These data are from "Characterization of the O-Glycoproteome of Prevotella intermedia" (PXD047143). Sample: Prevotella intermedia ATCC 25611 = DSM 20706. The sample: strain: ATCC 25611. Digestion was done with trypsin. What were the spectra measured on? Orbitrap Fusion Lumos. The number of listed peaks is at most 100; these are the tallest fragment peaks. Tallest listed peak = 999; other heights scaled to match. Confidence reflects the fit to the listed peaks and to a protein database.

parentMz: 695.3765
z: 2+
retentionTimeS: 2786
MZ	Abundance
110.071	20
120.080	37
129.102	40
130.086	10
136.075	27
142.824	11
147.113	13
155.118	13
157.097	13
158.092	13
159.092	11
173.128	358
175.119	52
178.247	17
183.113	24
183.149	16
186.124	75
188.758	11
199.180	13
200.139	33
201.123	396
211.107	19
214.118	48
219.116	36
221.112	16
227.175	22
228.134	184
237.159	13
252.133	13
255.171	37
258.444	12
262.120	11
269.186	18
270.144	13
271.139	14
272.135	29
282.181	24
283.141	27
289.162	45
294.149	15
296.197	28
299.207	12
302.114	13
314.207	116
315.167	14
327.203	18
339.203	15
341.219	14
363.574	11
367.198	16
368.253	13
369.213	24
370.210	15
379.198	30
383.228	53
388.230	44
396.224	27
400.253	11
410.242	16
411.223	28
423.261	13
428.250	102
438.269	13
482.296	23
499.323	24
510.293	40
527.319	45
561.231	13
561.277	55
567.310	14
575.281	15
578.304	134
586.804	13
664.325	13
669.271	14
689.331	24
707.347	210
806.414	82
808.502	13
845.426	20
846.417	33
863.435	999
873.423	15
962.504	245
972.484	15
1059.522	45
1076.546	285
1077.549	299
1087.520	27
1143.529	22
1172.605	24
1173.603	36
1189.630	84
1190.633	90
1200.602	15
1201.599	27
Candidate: SLLNVGVEW[Trp->Kynurenin]VNR (prob. 90%)
Formula: C61H100N18O19
Intensity explained: 83%
Bonds covered: 10 of 11
Residues the ladder does not order: S1-L2
What each peak is: 175.119 is y1; 289.162 is y2; 388.230 is y3; 578.304 is y4; 707.347 is y5; 806.414 is y6; 863.435 is y7; 962.504 is y8; 1076.546 is y9; 1189.630 is y10; 201.123 is b2; 314.207 is b3; 428.250 is b4; 527.319 is b5; 158.092 is y1-NH3; 272.135 is y2-NH3; 561.277 is y4-NH3; 689.331 is y5-H2O; 845.426 is y7-H2O; 846.417 is y7-NH3; 1059.522 is y9-NH3; 1172.605 is y10-NH3; 586.804 is y10-NH3^2; 183.113 is b2-H2O; 296.197 is b3-H2O; 410.242 is b4-H2O; 411.223 is b4-NH3; 510.293 is b5-NH3; 567.310 is b6-NH3; 173.128 is a2; 400.253 is a4; 499.323 is a5; 129.102 is internal-VG-CO; 157.097 is internal-VG; 186.124 is internal-NV-CO; 199.180 is internal-LL-CO; 200.139 is internal-LN-CO; 214.118 is internal-NV; 227.175 is internal-LL; 228.134 is internal-LN; 271.139 is internal-NVG; 327.203 is internal-LNV; 341.219 is internal-LLN; 370.210 is internal-NVGV; 159.092 is Imm-W; 1077.549 is y9 iso1; 1190.633 is y10 iso1